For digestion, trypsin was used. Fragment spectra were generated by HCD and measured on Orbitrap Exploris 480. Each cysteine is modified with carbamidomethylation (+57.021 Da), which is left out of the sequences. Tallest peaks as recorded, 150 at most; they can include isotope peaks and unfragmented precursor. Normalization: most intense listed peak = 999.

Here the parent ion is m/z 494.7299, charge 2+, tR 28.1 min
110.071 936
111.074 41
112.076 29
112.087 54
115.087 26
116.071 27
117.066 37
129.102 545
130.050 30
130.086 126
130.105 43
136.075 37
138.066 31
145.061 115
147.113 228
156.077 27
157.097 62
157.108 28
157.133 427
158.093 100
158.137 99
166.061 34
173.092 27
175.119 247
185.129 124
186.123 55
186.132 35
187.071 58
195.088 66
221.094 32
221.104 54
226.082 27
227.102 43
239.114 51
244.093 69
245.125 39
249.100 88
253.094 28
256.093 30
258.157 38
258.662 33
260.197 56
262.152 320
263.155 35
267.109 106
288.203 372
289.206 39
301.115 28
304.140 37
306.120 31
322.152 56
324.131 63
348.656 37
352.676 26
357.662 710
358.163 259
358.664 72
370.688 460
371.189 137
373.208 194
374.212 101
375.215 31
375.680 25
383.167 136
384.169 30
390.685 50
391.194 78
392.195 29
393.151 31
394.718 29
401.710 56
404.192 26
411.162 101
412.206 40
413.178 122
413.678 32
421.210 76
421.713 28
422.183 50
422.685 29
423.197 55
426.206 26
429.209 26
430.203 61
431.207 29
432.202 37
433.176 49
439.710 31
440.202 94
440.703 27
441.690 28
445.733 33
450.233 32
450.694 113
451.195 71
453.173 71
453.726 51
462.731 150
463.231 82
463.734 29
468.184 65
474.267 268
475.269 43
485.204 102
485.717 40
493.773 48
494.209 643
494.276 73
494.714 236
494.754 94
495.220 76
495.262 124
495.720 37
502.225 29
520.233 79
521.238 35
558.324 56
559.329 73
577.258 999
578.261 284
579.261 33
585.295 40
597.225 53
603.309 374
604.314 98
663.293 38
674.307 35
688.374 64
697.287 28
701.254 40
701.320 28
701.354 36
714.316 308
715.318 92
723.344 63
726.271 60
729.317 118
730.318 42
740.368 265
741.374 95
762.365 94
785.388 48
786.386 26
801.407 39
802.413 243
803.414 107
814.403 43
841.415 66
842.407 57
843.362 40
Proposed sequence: M(+15.99)THEGEIR, probability 99%
Molecular formula: C39H65N13O15S; Calculated mass: 987.4444 Da; Error: +0.9 ppm; Explained intensity: 29%; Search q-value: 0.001; Precursor neutral mass: 987.445 Da
Assignments:
  110.071 imm. H
  370.688 y6(2+)
  603.309 y5
  288.203 y2
  474.267 y4
  740.368 y6
  175.119 y1
  462.731 parent-CH4SO(2+)
  371.189 y6(2+)+i
  158.093 y1-NH3
  604.314 y5+i
  741.374 y6+i
  463.231 parent-CH4SO(2+)+i
  421.210 y7(2+)
  451.195 b4-CH4SO
  453.173 HEGE internal
  841.415 y7
  324.131 HEG internal
  723.344 y6-NH3
  322.152 b3-CH4SO
  112.087 imm. R-NH3
  475.269 y4+i
  111.074 imm. H+i
  412.206 y7-H2O(2+)
  585.295 y5-H2O
  701.254 b6
  289.206 y2+i
  221.094 a2
  306.120 HEG-H2O internal
  463.734 parent-CH4SO(2+)+2i
  157.108 y1-H2O
  421.713 y7(2+)+i